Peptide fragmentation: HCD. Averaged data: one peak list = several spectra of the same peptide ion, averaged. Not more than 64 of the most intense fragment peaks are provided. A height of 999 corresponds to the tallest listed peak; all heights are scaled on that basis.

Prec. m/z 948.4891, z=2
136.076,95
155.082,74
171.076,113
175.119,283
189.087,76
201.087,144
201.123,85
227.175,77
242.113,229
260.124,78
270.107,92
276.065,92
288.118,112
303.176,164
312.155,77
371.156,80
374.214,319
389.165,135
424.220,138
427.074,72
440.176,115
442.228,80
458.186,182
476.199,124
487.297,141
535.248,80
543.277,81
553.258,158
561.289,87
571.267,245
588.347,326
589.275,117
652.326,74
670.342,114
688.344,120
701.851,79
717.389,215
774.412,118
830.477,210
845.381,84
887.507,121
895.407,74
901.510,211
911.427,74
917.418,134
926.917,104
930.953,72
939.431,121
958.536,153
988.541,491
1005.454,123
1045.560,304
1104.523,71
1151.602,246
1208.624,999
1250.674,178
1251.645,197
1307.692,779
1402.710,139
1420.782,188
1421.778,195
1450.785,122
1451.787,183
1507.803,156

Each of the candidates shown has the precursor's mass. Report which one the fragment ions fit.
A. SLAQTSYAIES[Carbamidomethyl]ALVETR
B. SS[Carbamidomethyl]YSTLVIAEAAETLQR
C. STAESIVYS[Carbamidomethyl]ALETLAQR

Best fit: C

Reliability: near certain, 99%
Peak annotations: [(1208.624, "y10+"), (1307.692, "y11+"), (588.347, "y5+"), (374.214, "y3+"), (1045.560, "y9+"), (175.119, "y1+"), (571.267, "b6-H2O+"), (242.113, "b3-H2O+"), (717.389, "y6+"), (901.510, "y8+"), (830.477, "y7+"), (1421.778, "y12+ iso1"), (1420.782, "y12+"), (458.186, "b5-H2O+"), (303.176, "y2+"), (1507.803, "y13+"), (201.087, "internal AE"), (487.297, "y4+"), (389.165, "b4+"), (476.199, "b5+"), (688.344, "b7+"), (589.275, "b6+"), (670.342, "b7-H2O+"), (171.076, "b2-H2O+"), (288.118, "internal AES"), (136.076, "immonium Y"), (270.107, "internal AES-H2O"), (561.289, "a6+"), (201.123, "internal SI"), (371.156, "b4-H2O+"), (260.124, "b3+"), (189.087, "b2+")]